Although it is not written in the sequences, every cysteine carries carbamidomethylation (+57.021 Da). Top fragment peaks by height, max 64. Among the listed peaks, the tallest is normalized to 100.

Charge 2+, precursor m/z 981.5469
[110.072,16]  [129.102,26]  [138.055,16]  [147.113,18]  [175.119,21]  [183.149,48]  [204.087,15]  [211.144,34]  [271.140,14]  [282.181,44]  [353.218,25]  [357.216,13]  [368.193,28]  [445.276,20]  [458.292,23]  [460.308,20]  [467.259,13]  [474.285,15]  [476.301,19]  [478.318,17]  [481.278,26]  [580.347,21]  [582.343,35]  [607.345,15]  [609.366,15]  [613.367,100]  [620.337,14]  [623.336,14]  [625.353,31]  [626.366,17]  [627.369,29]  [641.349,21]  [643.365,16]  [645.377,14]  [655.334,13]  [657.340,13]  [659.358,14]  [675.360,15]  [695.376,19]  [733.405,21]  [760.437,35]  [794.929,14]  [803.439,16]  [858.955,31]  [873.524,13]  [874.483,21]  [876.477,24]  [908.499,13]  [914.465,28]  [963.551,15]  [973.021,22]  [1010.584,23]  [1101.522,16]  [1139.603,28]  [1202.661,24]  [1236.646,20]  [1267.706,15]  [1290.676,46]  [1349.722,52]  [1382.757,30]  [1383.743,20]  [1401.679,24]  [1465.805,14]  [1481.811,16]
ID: PIAAQVDKEHLFPAAQVK, secure, 99%
Molecular formula: C90H144N24O25
Precursor error: +3.0 ppm
Taxon: Homo sapiens
Precursor neutral mass: 1961.079 Da
Annotation:
[110.072,16][imm. H]  [129.102,26][y1-H2O+]  [138.055,16][?]  [147.113,18][y1+]  [175.119,21][?]  [183.149,48][a2+]  [204.087,15][?]  [211.144,34][b2+]  [271.140,14][internal-AAQ]  [282.181,44][b3+]  [353.218,25][b4+]  [357.216,13][y3-NH3+]  [368.193,28][internal-PAAQ]  [445.276,20][y4+]  [458.292,23][?]  [460.308,20][?]  [467.259,13][internal-PAAQV]  [474.285,15][?]  [476.301,19][?]  [478.318,17][?]  [481.278,26][b5+]  [580.347,21][b6+]  [582.343,35][?]  [607.345,15][?]  [609.366,15][?]  [613.367,100][y6+]  [620.337,14][?]  [623.336,14][?]  [625.353,31][y11-H2O++]  [626.366,17][?]  [627.369,29][?]  [641.349,21][?]  [643.365,16][?]  [645.377,14][?]  [655.334,13][?]  [657.340,13][?]  [659.358,14][?]  [675.360,15][b12++]  [695.376,19][b7+]  [733.405,21][?]  [760.437,35][y7+]  [794.929,14][b15++]  [803.439,16][?]  [858.955,31][b16++]  [873.524,13][y8+]  [874.483,21][?]  [876.477,24][y16++]  [908.499,13][b17++]  [914.465,28][?]  [963.551,15][?]  [973.021,22][prec-NH3++]  [1010.584,23][y9+]  [1101.522,16][?]  [1139.603,28][?]  [1202.661,24][b11+]  [1236.646,20][?]  [1267.706,15][y11+]  [1290.676,46][?]  [1349.722,52][b12+]  [1382.757,30][y12+]  [1383.743,20][?]  [1401.679,24][?]  [1465.805,14][?]  [1481.811,16][y13+]

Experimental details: Source species: Homo sapiens. Experimental condition: material: liver tissue; method: LC-MS/MS, Q Exactive HF. Precursors were fragmented using HCD.